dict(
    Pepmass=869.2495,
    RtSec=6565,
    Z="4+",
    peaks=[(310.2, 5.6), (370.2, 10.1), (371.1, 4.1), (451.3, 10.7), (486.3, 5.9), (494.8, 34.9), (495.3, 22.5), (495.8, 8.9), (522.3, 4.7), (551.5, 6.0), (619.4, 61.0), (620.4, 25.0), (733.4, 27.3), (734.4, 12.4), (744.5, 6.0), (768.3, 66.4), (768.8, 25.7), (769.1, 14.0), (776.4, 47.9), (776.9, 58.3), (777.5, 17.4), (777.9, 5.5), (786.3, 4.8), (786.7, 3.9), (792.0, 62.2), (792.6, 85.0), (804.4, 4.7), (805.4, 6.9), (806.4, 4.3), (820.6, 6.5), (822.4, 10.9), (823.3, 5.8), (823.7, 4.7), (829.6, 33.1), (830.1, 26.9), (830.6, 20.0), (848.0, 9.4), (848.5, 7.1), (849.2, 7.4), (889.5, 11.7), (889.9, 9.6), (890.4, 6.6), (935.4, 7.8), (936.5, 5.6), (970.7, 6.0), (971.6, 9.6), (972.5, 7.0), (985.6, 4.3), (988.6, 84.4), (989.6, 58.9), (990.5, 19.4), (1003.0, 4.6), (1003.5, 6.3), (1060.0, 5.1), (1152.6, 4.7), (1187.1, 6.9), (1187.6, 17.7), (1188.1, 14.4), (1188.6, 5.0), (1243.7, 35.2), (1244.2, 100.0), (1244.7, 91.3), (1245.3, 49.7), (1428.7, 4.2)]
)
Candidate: (+304.21)-DTIVLLC(+57.02)K(+304.21)PEPELNAAIPSANPAK(+304.21) 0.99
PTMs: a TMTpro tag on the N-terminus, carbamidomethylation on C7, a TMTpro tag on K8 and a TMTpro tag on K24
Calculated monoisotopic mass: 3472.9785 Da
Precursor error: -2.8 ppm
Share of listed intensity explained: 42%
Bond coverage: 10 of 23
Measured neutral mass: 3472.969 Da
Order not fixed by the main ion series: D1-K8, P9-E10, P11-E12, L13-N14, P18-S19, A20-N21
Fragment assignments: 310.2 (y3++), 451.3 (y1), 494.8 (y7++), 522.3 (y2), 551.5 (y8++), 619.4 (y3), 620.4 (y3 isotope), 733.4 (y4 or b4), 776.9 (b8++), 804.4 (y5), 889.5 (b10++), 971.6 (y7-NH3), 972.5 (y7-NH3 isotope), 988.6 (y7), 989.6 (y7 isotope), 1003.0 (b12++), 1187.6 (b16++), 1243.7 (y10), 1244.2 (b17++)

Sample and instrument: The sample was taken from Homo sapiens. Sample details: strain: Ramos; material: cells; extract: streptavidin enrichment of probe-labelled proteins (protein-directed ABPP); method: TMT multiplex, MS3, Orbitrap; multiplexed conditions: DMSO or competitors FWG-1A, FWG-1B, FWG-2A, FWG-2B (50 µM, 3 h) followed by alkyne probes FWG-3A, FWG-3B, FWG-4A, FWG-4B (10 µM, 1 h); fraction: 08. The protease used was trypsin. Fragmentation | CID. The fragment scans are low resolution (about ±0.5 m/z).